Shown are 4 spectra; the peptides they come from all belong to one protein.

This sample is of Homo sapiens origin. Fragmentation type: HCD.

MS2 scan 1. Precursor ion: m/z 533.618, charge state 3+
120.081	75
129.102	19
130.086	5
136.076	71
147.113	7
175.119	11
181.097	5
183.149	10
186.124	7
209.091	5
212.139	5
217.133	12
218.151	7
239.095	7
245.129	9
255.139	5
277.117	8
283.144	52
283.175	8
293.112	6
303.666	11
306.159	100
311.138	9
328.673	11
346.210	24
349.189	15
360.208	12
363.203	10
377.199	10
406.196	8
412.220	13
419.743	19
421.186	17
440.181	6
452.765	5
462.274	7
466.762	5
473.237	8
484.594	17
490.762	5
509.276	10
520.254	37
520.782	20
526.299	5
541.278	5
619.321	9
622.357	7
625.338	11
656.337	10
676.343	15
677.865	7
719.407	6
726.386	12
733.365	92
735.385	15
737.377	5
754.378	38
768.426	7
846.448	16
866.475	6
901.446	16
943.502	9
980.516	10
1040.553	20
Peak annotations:
m/z 175.119: y1+
m/z 306.159: y2+
m/z 421.186: y3+
m/z 520.254: y4+
m/z 619.321: y5+
m/z 676.343: y6+
m/z 733.365: y7+
m/z 846.448: y8+
m/z 943.502: y9+
m/z 1040.553: y10+
m/z 520.782: y10++
m/z 677.865: y13++
m/z 726.386: y14++
m/z 484.594: y14+++
m/z 245.129: b2+
m/z 656.337: b6+
m/z 328.673: b6++
m/z 377.199: b7++
m/z 866.475: b8+
m/z 980.516: b10+
m/z 490.762: b10++
m/z 541.278: b5-H2O+
m/z 735.385: b7-H2O+
m/z 217.133: a2+
m/z 186.124: int(GK)
m/z 283.175: int(PGK)
m/z 412.220: int(PGKE)
m/z 120.081: immonium F
Match: FPGKEPPLGGVVDMR
How sure: 99%
Competing matches: -

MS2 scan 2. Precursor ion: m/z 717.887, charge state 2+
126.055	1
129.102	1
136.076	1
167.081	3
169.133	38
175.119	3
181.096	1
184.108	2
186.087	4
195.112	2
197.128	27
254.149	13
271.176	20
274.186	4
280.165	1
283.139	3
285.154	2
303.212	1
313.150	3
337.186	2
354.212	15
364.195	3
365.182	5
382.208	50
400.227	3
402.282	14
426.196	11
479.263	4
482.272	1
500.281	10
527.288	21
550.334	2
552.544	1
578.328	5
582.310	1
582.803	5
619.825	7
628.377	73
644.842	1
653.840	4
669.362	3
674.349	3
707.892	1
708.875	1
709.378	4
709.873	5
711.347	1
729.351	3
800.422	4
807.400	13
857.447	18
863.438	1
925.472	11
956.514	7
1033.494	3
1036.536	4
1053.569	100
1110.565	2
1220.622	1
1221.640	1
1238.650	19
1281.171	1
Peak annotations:
m/z 303.212: y2+
m/z 402.282: y3+
m/z 628.377: y5+
m/z 800.422: y7+
m/z 857.447: y8+
m/z 956.514: y9+
m/z 1053.569: y10+
m/z 527.288: y10++
m/z 1238.650: y12+
m/z 619.825: y12++
m/z 669.362: y13++
m/z 197.128: b2+
m/z 254.149: b3+
m/z 382.208: b4+
m/z 479.263: b5+
m/z 578.328: b6+
m/z 807.400: b9+
m/z 1033.494: b11+
m/z 129.102: y1-H2O+
m/z 1036.536: y10-NH3+
m/z 582.310: y11-H2O++
m/z 582.803: y11-NH3++
m/z 364.195: b4-H2O+
m/z 365.182: b4-NH3+
m/z 169.133: a2+
m/z 354.212: a4+
m/z 550.334: a6+
m/z 709.378: precursor-NH3++
m/z 186.087: int(GQ)
m/z 283.139: int(GQP)
m/z 285.154: int(VGQ)
m/z 426.196: int(PVGGD)
m/z 482.272: int(PEVR)
Match: PVGQPVGGDPEVRK
How sure: 99%
Competing matches: -

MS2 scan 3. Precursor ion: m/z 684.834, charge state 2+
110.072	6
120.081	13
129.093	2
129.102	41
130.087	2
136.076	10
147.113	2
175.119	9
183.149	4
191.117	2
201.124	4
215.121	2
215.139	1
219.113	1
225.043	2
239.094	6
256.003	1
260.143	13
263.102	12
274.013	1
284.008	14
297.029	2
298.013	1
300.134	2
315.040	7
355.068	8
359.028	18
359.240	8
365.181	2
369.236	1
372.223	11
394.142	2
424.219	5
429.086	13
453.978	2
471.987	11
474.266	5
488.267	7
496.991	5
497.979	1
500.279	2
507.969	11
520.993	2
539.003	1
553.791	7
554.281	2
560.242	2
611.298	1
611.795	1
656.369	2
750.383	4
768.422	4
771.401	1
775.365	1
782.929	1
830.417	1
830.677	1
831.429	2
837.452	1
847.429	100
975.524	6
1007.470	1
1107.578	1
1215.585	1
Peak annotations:
m/z 175.119: y1+
m/z 359.240: y3+
m/z 474.266: y4+
m/z 750.383: y6+
m/z 847.429: y7+
m/z 424.219: y7++
m/z 975.524: y8+
m/z 488.267: y8++
m/z 553.791: y9++
m/z 611.298: y10++
m/z 263.102: b2+
m/z 394.142: b3+
m/z 260.143: int(MK)
m/z 120.081: immonium F
m/z 611.795: y10++ 13C
Match: FDMKPFEDALR
How sure: 99%
Competing matches: -

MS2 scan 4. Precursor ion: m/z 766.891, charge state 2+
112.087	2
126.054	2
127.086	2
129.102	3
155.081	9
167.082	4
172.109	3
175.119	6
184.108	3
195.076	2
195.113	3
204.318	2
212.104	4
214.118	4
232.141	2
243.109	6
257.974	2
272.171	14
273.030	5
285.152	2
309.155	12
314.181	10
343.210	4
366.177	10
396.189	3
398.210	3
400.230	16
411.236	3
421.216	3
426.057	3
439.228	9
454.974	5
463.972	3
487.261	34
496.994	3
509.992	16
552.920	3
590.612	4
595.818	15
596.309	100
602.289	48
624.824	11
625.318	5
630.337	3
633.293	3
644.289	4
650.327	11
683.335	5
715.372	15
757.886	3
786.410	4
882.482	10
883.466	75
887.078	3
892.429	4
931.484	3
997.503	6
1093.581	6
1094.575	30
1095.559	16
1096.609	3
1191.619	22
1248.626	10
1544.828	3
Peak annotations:
m/z 175.119: y1+
m/z 272.171: y2+
m/z 343.210: y3+
m/z 487.261: y5+
m/z 602.289: y6+
m/z 715.372: y7+
m/z 786.410: y8+
m/z 883.466: y9+
m/z 997.503: y10+
m/z 1094.575: y11+
m/z 1191.619: y12+
m/z 596.309: y12++
m/z 1248.626: y13+
m/z 624.824: y13++
m/z 214.118: b3+
m/z 285.152: b4+
m/z 439.228: b6+
m/z 650.327: b8+
m/z 931.484: b11+
m/z 421.216: b6-H2O+
m/z 633.293: b8-NH3+
m/z 129.102: a2+
m/z 411.236: a6+
m/z 757.886: precursor-H2O++
m/z 127.086: int(GP-CO)
m/z 155.081: int(GP)
m/z 184.108: int(PN-CO)
m/z 195.113: int(PP)
m/z 212.104: int(PN)
m/z 243.109: int(GGAG)
m/z 309.155: int(PPN)
m/z 366.177: int(GPPN)
m/z 112.087: immonium R-NH3
Match: VGGAGPPNPAIN(+0.98)GSAPR
How sure: 99%
Competing matches: -

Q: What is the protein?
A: SHC-transforming protein 1 (SHC1, P29353).

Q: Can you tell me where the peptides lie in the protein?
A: FPGKEPPLGGVVDMR (353-367), PVGQPVGGDPEVRK (395-408), VGGAGPPNPAINGSAPR (440-456), FDMKPFEDALR (459-469).

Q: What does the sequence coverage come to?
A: Sequence coverage is 10% (57 of 583 residues).